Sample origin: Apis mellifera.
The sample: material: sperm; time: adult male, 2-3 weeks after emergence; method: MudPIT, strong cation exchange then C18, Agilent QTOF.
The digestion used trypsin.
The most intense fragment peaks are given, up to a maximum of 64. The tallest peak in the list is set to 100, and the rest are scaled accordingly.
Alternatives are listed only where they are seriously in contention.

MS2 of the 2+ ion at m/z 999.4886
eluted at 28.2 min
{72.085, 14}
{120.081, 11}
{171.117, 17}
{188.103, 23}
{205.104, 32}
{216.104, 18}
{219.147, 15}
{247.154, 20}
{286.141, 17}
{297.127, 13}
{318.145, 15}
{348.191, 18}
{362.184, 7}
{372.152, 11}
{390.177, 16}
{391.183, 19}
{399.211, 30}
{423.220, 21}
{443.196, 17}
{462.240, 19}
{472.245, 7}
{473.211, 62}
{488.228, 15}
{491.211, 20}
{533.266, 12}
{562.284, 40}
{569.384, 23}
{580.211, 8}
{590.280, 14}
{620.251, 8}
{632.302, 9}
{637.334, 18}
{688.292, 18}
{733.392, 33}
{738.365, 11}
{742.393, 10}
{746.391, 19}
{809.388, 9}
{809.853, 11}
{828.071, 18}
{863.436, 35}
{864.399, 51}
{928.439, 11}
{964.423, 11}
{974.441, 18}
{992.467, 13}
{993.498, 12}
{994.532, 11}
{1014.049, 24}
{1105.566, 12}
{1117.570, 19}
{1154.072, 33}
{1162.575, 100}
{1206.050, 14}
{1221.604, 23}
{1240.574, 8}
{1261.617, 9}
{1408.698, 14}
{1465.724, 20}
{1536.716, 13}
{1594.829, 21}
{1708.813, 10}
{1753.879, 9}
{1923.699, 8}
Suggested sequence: FVTGGAGFVGLEMGSVWQR
Assignment confidence: 0.90
Precursor mass error: -10.1 ppm | Matched intensity: 33% | Bond coverage: 9 of 18 | From protein: Dihydrolipoyl dehydrogenase (LOC102655391, A0A7M7MTH1) | Location: 214-232 | Protein's organism: Apis mellifera | Order not shown by the fragments: F1-T3, M13-R19
Peak assignments:
y7+	863.44
y8+	992.47
y9+	1105.57
y10+	1162.58
y11+	1261.62
y12+	1408.70
y13+	1465.72
y13++	733.39
y14+	1536.72
b3+	348.19
b5+	462.24
b6+	533.27
b7+	590.28
y2-NH3+	286.14
y3-NH3+	472.25
y8-H2O+	974.44
b12-H2O+	1117.57
a2+	219.15
immonium F	120.08